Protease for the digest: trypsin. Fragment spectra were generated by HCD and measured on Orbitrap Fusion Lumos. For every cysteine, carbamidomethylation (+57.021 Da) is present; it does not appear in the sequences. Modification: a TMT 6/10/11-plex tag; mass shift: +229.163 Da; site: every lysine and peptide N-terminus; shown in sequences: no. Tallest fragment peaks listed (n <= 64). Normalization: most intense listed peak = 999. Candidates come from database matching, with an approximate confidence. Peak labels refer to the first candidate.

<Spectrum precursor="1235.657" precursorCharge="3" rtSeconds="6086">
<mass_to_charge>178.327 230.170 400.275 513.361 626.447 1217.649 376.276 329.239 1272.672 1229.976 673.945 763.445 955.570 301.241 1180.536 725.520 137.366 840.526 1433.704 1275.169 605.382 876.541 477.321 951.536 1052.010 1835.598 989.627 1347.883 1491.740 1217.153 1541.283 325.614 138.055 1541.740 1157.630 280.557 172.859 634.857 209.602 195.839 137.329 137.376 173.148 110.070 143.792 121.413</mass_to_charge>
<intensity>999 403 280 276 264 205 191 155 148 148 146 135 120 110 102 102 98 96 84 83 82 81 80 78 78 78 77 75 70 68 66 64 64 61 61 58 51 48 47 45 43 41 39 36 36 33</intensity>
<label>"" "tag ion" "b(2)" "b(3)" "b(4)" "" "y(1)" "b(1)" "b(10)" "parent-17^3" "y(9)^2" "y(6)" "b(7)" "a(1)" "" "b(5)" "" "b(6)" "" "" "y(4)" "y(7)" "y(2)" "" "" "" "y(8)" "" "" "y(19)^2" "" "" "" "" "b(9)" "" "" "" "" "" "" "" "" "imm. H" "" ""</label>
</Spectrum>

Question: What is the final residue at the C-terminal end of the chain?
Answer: Lysine, i.e. K.

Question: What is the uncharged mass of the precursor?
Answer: M = (m/z − 1.00728) × 3 = 3703.949 Da.

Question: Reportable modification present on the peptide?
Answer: No modification to report.

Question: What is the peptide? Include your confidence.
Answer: VAILVDDMADTCGTICHAADKLLSAGATK
Conf.: almost certain, 99%
Competing matches: n/a

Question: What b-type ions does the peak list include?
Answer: b1, b2, b3, b4, b5, b6, b7, b9 and b10.

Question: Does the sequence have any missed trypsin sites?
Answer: n = 1; after K21.